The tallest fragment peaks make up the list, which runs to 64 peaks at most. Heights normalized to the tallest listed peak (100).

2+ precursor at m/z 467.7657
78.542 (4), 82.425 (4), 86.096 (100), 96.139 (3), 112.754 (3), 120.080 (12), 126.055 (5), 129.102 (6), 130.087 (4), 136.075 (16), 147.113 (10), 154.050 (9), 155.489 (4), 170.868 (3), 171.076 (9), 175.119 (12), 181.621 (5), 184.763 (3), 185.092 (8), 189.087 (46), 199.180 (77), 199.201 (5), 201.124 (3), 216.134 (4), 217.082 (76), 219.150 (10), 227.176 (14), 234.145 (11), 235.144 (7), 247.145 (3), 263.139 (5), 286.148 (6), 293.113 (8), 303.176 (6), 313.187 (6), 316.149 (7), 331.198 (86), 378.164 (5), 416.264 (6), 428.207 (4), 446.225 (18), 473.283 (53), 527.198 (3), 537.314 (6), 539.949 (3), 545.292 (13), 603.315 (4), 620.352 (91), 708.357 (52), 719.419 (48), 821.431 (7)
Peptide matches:
1. LIYVDPSK (99%)
Molecular formula: C44H71N9O13 | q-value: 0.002 | Neutral mass: 933.517 Da | Order taken from the database: none
Fragment assignments: imm(L/I) 86.096, y1-18 129.102, y1-17 130.087, imm(Y) 136.075, y1 147.113, int(PS) 185.092, a2 199.180, y2-18 216.134, b2 227.176, y2 234.145, int(YV-28) 235.144, int(YV) 263.139, y3-18 313.187, y3 331.198, int(YVD) 378.164, y4 446.225, y5 545.292, y6 708.357

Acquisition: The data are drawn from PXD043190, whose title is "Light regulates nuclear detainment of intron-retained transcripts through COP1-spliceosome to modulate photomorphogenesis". Sample origin: Arabidopsis thaliana. Sample conditions: genotype: DCS2 overexpression (YFP tag); treatment: immunoprecipitation bait DCS2 (YFP tag). Peptides were produced with trypsin as the protease. Note that the data were acquired on Orbitrap Fusion with HCD fragmentation.